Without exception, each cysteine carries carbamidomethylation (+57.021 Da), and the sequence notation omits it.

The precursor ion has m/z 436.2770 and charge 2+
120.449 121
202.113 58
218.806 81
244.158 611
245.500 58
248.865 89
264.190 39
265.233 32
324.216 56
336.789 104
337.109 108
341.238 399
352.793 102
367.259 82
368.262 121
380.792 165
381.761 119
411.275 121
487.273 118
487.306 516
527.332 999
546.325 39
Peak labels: b5 527.33 | y5++ 244.16 | y5 487.31
First choice: KKQAAAVR
How sure: uncertain
Lower-ranked matches: none
Neutral mass: 870.539 Da

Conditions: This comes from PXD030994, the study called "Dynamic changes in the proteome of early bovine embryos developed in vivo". The sample is from Bos taurus. The study follows proteome changes across preimplantation development of bovine embryos produced in vivo in superovulated, inseminated donor cows. Pools of embryos at successive stages (8-12 cell, morula, compact morula, blastocyst in these runs) were compared by label-free spectral counting, with pairwise comparisons between consecutive stages. Sample details: strain: Holstein (donor dams); material: pooled embryos; setting: developed in vivo; time: 8-12 cell stage. Digestion was done with trypsin. The mass spectrometer was timsTOF Pro.